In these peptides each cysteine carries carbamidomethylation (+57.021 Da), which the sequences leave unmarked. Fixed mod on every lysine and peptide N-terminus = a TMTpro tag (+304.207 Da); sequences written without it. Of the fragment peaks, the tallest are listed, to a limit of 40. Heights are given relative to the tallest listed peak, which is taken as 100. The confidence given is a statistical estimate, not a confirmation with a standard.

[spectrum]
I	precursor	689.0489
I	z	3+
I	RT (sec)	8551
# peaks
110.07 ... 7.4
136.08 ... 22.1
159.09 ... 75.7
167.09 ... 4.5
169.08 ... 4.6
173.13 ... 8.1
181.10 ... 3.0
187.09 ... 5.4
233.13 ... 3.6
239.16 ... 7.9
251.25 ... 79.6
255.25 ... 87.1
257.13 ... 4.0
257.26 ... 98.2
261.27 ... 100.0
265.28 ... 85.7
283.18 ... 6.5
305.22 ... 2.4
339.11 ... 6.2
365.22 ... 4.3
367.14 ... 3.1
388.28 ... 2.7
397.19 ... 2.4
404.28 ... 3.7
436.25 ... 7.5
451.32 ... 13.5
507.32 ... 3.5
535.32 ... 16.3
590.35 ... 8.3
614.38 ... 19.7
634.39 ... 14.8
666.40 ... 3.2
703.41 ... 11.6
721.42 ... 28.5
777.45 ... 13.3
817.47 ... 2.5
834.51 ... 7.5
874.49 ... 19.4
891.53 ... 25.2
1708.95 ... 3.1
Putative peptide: MVVSIGWNPYYK [99%]
Formula: C86[13C]14H151N17[15N]4O23S
Theoretical neutral mass: 2064.1363 Da
Cleavages seen: 10 of 11
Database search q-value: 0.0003
Protein's organism: Cricetulus griseus
Observed mass: 2064.125 Da
Order not fixed by the main ion series: W7-N8
Peak labels:
- 136.08: Imm-Y
- 159.09: Imm-W
- 436.25: b1
- 451.32: y1
- 507.32: a2
- 535.32: b2
- 614.38: y2
- 634.39: b3
- 703.41: b4-H2O
- 721.42: b4
- 777.45: y3
- 834.51: b5
- 874.49: y4
- 891.53: b6

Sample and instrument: The sample derives from Cricetulus griseus. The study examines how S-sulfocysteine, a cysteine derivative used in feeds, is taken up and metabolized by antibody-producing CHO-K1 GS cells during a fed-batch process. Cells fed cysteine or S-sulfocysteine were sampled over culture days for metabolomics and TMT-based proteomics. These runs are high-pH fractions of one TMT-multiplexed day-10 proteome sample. Conditions of this sample: run type: fraction series; strain: CHO-K1 GS; material: cells; extract: tryptic peptides, high pH reversed-phase fraction; fraction: fraction 4. Enzyme used for proteolysis: trypsin. The instrument in this experiment was timsTOF Pro.